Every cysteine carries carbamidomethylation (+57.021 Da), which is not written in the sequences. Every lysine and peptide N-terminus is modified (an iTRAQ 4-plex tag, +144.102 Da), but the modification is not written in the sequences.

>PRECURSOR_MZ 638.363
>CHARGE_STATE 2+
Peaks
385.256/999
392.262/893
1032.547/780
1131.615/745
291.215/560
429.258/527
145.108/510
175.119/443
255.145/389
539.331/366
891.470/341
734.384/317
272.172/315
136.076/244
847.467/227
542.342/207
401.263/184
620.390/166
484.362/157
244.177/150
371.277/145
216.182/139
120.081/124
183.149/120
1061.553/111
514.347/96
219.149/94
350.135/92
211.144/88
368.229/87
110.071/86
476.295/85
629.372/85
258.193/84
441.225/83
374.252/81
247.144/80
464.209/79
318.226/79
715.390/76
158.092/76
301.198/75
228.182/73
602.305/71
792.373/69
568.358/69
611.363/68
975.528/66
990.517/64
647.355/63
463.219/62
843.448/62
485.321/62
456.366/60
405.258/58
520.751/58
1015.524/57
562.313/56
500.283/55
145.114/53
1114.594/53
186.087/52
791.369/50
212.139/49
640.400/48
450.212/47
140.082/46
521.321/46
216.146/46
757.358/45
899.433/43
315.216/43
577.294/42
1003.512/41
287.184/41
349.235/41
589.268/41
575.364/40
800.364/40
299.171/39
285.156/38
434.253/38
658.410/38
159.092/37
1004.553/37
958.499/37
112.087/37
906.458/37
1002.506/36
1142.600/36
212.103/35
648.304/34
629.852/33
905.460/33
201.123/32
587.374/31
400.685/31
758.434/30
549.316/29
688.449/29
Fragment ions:
175.119,y1
272.172,y2
385.256,y3
500.283,y4
647.355,y5
734.384,y6
847.467,y7
975.528,y8
1032.547,y9
244.177,b1
301.198,b2
429.258,b3
542.342,b4
629.372,b5
891.470,b7
1004.553,b8
158.092,y1-NH3
255.145,y2-NH3
368.229,y3-NH3
958.499,y8-NH3
1015.524,y9-NH3
611.363,b5-H2O
758.434,b6-H2O
216.182,a1
401.263,a3
514.347,a4
629.852,p-NH3(2+)
183.149,int LP-CO
186.087,int GQ
201.123,int IS
211.144,int LP
299.171,int GQI
350.135,int SFD
463.219,int ISFD
112.087,Imm-R-NH3
120.081,Imm-F
145.108,cleaved tag
Call: VGQISFDLPR
Match confidence: firm
Modified residues: only the fixed ones; Chemical formula: C55[13C]3H94N15[15N]O16; Calculated mass: 1274.7105 Da; Share of listed intensity explained: 53%; Protein: Mitochondrial inner membrane m-AAA protease component AFG3L2 (Afg3l2, Q8JZQ2); Organism: Mus musculus; Measured neutral mass: 1274.711 Da; Order not fixed by the main ion series: none

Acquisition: Sampled organism(s): Mus musculus. Conditions of this sample: material: sperm; itraq mix: Cmtm4 knockout and wild type. Protein digestion was performed with trypsin. The mass spectrometer used for acquisition was Q Exactive.